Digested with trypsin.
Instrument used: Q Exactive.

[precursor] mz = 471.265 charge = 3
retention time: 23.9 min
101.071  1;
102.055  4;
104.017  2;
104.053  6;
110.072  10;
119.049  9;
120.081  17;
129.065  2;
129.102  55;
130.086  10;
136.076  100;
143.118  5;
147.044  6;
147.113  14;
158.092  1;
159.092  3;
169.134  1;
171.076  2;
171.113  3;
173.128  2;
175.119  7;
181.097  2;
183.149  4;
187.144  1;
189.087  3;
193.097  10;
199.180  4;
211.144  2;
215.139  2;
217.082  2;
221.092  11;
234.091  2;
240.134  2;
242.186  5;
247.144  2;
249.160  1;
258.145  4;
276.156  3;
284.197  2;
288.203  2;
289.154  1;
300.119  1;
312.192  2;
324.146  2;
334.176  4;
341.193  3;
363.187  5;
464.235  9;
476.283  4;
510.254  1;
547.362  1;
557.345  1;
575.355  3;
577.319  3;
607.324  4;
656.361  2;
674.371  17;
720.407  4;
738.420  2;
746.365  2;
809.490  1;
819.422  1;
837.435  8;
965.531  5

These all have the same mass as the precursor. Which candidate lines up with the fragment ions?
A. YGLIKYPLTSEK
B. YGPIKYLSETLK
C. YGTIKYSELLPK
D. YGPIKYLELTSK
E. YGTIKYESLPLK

Pick A, YGLIKYPLTSEK. Matched b and y ions per candidate: 12 for A, 3 for B, 2 for C, 3 for D and 2 for E.

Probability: 0.99
Annotation: y1 at 147.113, y2 at 276.156, y3 at 363.187, y4 at 464.235, y5 at 577.319, y6 at 674.371, y7 at 837.435, y8 at 965.531, b2 at 221.092, b3 at 334.176, b5 at 575.355, b6 at 738.420, y1-H2O at 129.102, y1-NH3 at 130.086, y2-H2O at 258.145, y6-H2O at 656.361, y7-H2O at 819.422, b5-H2O at 557.345, b6-H2O at 720.407, a2 at 193.097, a5 at 547.362, int GL-CO at 143.118, int TS-H2O at 171.076, int GL at 171.113, int PL-CO at 183.149, int LT-CO at 187.144, int TS at 189.087, int PL at 211.144, int LT at 215.139, int SE at 217.082, int IK at 242.186, int GLI at 284.197, int PLT at 312.192, immonium E at 102.055, immonium Y at 136.076